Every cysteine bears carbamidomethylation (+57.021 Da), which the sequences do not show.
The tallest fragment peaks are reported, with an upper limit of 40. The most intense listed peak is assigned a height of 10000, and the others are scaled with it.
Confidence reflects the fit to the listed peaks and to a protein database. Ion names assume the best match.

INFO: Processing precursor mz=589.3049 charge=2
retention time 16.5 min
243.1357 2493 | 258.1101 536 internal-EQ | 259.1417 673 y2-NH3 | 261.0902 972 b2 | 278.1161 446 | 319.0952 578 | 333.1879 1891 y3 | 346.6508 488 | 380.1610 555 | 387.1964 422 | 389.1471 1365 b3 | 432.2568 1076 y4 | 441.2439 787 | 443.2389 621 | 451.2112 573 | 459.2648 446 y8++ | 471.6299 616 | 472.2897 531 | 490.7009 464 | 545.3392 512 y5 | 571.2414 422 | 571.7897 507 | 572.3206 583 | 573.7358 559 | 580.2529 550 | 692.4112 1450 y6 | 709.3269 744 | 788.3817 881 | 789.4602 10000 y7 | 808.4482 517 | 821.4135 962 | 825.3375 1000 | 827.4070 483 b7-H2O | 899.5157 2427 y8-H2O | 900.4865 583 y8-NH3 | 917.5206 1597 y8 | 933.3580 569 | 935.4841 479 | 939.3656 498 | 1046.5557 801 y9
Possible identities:
#1 MEQPFLVGTR | 99%
Modified residues: none
Molecular formula: C52H84N14O15S
Matched intensity: 60%
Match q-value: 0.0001
Precursor neutral mass: 1176.595 Da

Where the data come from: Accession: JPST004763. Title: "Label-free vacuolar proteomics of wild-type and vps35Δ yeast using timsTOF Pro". Sample: Saccharomyces cerevisiae. Isolated vacuoles digested with the iST kit; label-free DDA-PASEF on a timsTOF Pro; searched against UniProt yeast with PEAKS Studio X at 1% FDR. Sample details: strain: BY4741; material: isolated vacuoles; genotype: vps35 deletion; time: stationary phase. The proteins had been digested by trypsin. What were the spectra measured on? timsTOF Pro.